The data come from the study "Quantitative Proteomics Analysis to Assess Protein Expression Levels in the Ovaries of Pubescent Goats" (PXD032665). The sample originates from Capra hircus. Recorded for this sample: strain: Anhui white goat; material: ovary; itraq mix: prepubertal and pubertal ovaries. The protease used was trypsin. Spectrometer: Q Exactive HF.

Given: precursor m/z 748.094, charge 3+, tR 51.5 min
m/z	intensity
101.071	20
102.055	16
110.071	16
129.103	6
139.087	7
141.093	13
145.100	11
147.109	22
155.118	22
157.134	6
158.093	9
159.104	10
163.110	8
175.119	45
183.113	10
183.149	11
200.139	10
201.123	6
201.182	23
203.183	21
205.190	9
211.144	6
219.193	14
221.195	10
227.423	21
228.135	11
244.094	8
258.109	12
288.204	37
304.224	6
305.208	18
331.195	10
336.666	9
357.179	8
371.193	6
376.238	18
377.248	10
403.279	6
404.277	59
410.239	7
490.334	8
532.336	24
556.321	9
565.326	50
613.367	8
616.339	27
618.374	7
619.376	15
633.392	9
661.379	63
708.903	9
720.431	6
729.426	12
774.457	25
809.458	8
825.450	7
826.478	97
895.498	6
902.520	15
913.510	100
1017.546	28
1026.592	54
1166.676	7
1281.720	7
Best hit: (itraq8)-NPPVNSLSLELLTELVIS
Confidence: 0.80
Precursor neutral mass: 2241.260 Da
Assigned peaks: imm E 102.055, y2-H2O 201.123, b3 613.367, y6 661.379, y7 774.457, b5-NH3 809.458, b5 826.478, b6-H2O 895.498, b6 913.510, b7 1026.592